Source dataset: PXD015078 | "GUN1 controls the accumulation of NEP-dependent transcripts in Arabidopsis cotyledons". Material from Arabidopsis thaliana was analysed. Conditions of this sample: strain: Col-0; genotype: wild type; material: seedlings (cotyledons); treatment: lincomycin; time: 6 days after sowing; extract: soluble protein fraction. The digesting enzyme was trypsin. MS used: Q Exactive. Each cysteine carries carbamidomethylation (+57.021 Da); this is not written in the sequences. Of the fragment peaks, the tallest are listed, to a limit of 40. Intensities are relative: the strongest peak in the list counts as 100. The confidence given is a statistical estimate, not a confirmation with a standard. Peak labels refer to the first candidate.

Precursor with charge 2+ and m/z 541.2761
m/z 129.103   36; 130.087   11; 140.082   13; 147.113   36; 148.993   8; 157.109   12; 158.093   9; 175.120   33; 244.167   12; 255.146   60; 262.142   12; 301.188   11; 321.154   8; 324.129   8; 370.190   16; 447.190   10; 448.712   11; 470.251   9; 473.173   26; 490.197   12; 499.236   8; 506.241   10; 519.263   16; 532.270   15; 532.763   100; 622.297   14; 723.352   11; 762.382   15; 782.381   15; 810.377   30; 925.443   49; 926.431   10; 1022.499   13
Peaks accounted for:
175.120	y1
762.382	y7
925.443	y8
622.297	b5
723.352	b6
810.377	b7
157.109	y1-18
158.093	y1-17
255.146	y2-17
782.381	a7
532.270	p-18(2+)
532.763	p-17(2+)
Likeliest peptide: RYSTNTSPR
Reliability: near certain
Modifications: none; Formula: C44H72N16O16; Calculated monoisotopic mass: 1080.5312 Da; Matched intensity: 55%; Bond coverage: 6 of 8; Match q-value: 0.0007; Measured neutral mass: 1080.538 Da; Stretches of unproven order: S3-N5